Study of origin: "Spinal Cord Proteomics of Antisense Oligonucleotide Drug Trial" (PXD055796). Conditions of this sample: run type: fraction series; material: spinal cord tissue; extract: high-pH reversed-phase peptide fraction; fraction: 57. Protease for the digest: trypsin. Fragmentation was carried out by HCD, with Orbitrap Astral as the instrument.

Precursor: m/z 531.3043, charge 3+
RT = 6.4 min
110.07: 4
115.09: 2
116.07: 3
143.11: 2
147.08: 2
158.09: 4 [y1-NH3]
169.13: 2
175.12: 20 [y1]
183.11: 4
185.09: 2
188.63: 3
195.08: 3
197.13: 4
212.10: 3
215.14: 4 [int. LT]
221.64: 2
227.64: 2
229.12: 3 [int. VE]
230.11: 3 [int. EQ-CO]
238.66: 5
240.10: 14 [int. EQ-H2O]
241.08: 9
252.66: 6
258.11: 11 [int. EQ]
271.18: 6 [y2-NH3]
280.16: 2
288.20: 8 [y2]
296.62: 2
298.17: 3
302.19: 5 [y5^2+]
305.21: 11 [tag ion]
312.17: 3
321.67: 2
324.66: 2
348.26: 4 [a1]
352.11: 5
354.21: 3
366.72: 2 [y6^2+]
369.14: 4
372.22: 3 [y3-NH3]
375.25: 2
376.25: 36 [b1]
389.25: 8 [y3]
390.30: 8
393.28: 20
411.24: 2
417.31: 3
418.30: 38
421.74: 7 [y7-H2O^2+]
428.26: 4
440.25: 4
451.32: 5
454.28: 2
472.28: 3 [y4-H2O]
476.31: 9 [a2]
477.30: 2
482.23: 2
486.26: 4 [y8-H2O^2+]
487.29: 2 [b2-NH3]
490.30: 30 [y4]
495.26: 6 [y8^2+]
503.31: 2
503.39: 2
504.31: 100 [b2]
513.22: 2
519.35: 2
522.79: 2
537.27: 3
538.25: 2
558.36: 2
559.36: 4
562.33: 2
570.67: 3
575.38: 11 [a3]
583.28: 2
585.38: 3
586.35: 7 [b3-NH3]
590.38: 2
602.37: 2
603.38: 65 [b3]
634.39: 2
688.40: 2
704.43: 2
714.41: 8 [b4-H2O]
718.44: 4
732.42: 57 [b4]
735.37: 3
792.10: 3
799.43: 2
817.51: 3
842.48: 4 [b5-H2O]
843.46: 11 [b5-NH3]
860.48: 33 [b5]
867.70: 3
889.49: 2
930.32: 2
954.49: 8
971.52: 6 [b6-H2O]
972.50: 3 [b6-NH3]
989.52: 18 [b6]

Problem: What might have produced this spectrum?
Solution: (+304.21)-AQVEQELTTLR (99%)